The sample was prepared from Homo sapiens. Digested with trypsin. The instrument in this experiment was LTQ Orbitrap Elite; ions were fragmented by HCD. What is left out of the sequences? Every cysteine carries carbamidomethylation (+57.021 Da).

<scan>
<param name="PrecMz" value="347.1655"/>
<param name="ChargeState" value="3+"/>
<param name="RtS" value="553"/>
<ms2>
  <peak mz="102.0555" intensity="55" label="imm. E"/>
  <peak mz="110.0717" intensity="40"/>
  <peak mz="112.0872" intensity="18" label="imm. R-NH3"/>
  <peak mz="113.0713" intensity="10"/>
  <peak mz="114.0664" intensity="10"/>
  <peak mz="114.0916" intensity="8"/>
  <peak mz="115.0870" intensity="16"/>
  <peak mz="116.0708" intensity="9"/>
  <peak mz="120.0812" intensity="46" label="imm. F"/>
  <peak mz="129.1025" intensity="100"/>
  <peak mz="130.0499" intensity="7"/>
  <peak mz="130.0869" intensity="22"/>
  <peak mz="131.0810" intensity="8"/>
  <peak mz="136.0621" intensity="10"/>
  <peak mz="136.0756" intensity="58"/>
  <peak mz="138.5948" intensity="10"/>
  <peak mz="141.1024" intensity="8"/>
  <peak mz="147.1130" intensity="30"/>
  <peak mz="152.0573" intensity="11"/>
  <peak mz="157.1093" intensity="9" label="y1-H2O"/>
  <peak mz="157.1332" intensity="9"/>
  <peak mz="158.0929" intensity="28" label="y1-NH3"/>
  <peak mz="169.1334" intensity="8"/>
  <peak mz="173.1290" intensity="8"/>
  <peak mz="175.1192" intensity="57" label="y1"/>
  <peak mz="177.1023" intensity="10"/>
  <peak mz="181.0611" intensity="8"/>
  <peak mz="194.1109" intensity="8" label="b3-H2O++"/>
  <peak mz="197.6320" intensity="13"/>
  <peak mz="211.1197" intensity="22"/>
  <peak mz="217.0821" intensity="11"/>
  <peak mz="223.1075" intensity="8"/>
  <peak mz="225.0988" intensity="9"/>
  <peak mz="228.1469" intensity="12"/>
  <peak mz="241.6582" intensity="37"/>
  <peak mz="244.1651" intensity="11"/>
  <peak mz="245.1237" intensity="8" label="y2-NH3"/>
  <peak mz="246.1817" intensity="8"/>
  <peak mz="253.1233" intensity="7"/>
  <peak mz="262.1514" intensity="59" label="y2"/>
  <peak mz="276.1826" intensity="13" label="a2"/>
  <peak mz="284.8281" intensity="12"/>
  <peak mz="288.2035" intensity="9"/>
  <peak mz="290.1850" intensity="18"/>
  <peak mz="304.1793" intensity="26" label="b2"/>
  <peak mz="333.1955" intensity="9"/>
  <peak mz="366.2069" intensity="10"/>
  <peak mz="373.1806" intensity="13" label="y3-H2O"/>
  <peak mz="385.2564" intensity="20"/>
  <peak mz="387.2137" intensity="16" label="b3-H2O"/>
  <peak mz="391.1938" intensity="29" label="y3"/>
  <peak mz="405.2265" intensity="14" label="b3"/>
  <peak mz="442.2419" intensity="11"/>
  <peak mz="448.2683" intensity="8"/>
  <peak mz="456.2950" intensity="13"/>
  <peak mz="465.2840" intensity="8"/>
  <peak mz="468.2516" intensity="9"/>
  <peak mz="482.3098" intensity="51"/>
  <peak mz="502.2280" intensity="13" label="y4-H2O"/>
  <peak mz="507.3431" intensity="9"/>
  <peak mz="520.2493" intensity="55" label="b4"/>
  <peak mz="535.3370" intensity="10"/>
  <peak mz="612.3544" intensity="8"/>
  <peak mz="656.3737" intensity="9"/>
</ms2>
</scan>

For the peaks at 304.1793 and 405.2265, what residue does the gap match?
Measured gap 101.0472 versus residue mass 101.0477: a match to threonine (T).

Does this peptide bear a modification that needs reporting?
None.

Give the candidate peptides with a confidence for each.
{"RFTDEESR": "very high"}

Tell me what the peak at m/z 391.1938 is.
Peak at m/z 391.1938, assigned y3: the last 3 residues (ESR), charge 1+.